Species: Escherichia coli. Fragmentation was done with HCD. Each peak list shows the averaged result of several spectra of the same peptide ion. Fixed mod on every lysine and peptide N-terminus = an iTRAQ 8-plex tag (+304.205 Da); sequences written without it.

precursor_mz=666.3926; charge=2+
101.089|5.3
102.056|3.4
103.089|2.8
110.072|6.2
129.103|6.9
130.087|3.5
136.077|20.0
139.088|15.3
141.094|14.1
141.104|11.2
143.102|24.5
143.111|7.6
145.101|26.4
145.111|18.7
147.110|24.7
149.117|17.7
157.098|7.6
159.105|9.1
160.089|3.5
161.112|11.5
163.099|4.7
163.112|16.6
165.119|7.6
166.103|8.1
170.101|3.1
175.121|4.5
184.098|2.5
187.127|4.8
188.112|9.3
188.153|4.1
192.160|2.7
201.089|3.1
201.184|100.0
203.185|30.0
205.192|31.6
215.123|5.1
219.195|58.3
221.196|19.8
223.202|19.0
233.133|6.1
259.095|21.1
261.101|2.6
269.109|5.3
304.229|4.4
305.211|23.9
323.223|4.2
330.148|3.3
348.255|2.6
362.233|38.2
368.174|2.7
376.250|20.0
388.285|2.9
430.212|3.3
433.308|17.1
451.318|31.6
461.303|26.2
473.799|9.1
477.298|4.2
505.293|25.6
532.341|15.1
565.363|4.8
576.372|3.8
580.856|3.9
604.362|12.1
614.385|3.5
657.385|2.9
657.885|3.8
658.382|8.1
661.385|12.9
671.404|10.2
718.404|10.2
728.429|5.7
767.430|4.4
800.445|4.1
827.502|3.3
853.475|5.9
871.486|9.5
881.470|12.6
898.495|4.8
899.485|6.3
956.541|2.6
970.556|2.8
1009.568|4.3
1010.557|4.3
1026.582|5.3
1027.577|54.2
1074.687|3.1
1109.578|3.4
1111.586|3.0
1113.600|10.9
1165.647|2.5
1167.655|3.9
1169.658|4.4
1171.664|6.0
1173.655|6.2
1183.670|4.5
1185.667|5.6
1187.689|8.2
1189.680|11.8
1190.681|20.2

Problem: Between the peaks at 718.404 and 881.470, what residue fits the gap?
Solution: A residue mass of 163.063, that of tyrosine (Y), matches the observed gap of 163.066.

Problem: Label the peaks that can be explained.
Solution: 102.056 -> immonium E, 136.077 -> immonium Y, 305.211 -> intact tag, 362.233 -> b1, 433.308 -> a2, 451.318 -> y1, 461.303 -> b2, 532.341 -> b3, 614.385 -> y2, 657.385 -> precursor-H2O(2+), 657.885 -> precursor-NH3(2+), 661.385 -> b4, 671.404 -> y3, 718.404 -> b5, 800.445 -> y4, 853.475 -> y5-H2O, 871.486 -> y5, 881.470 -> b6, 970.556 -> y6

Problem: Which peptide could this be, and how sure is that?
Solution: GVAEGYK, 99%

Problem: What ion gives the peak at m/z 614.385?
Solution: The identity of the m/z 614.385 peak is y2: the last 2 residues (YK), charge 1+.

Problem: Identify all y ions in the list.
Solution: y1, y2, y3, y4, y5 and y6.